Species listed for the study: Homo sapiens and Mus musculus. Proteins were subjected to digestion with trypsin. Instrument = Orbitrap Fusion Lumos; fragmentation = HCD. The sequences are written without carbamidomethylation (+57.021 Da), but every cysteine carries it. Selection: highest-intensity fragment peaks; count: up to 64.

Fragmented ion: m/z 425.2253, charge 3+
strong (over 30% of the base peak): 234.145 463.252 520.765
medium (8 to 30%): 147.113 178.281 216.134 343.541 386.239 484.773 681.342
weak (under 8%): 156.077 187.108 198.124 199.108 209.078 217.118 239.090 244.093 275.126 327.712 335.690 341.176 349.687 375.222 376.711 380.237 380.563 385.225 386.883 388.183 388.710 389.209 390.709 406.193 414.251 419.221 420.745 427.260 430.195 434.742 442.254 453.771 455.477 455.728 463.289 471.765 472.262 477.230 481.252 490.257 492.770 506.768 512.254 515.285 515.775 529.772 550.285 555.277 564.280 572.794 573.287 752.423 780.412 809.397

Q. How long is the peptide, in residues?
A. 12 residues long.

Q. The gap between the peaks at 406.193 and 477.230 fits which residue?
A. A difference of 71.037 is observed; it matches alanine (A), residue mass 71.037.

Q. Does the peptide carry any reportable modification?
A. No modifications to list.

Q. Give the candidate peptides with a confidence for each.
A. DVRRGNVAGDSK
Match probability: 0.99

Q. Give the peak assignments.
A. y1 147.113, a2 187.108, y2-H2O 216.134, y2-NH3 217.118, y2 234.145, int AGD 244.093, b6-NH3^2 341.176, b6^2 349.687, y11^3 386.883, y4-H2O 388.183, b7-NH3^2 390.709, y4 406.193, prec-H2O^3 419.221, b8^2 434.742, b9^2 463.252, y5 477.230, b10-NH3^2 512.254, b10^2 520.765, b11-H2O^2 555.277, b11^2 564.280, b6-NH3 681.342, b7-NH3 780.412